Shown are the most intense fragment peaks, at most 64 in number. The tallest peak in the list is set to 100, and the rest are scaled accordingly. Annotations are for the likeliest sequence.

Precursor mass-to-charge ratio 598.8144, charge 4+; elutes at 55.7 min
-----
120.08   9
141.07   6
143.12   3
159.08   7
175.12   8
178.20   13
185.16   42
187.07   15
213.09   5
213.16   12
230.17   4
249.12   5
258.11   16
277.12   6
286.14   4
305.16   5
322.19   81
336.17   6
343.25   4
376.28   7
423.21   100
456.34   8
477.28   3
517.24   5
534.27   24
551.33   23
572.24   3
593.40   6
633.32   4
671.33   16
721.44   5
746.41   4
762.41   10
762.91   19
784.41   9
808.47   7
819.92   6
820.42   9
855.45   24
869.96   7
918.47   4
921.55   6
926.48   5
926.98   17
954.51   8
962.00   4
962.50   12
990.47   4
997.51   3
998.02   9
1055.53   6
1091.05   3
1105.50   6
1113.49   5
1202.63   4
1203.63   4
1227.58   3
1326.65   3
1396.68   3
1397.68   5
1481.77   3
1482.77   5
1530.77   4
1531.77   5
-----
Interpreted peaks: 175.12 [y1]; 322.19 [y2]; 534.27 [y4]; 671.33 [y5]; 336.17 [y5++]; 784.41 [y6]; 855.45 [y7]; 954.51 [y8]; 762.41 [y13++]; 819.92 [y14++]; 926.48 [y16++]; 962.00 [y17++]; 997.51 [y18++]; 213.16 [b2]; 305.16 [y2-NH3]; 517.24 [y4-NH3]; 185.16 [a2]; 159.08 [AD-CO internal]; 187.07 [AD internal]; 213.09 [PD internal]; 258.11 [ADA internal]; 286.14 [VAD internal]; 120.08 [imm(F)]; 820.42 [y14++ 13C]
Candidate: IVADAANVDGRENLVAIHPDFR, probability 0.99
Elemental formula: C104H166N32O33 | Calculated monoisotopic mass: 2391.2295 Da | Mass error: -0.4 ppm | Intensity explained: 49% | Backbone bonds with an ion: 13 of 21 | From protein: von Willebrand factor A domain-containing protein 8 (Vwa8, Q8CC88) | Observed mass: 2391.228 Da | Order not shown by the fragments: I1-V2, A3-D4, N7-V8, G10-L14, P19-D20

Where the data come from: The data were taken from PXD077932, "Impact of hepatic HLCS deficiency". This one is from Mus musculus. Conditions of this sample: run type: fraction series; material: liver; genotype: Hlcs floxed; time: 24 h fasted; tmt mix: eGFP-injected control and iCre-injected Hlcs liver knockout; fraction: 21. Digest: trypsin. Spectra were acquired by HCD fragmentation; the instrument was Orbitrap Fusion Lumos.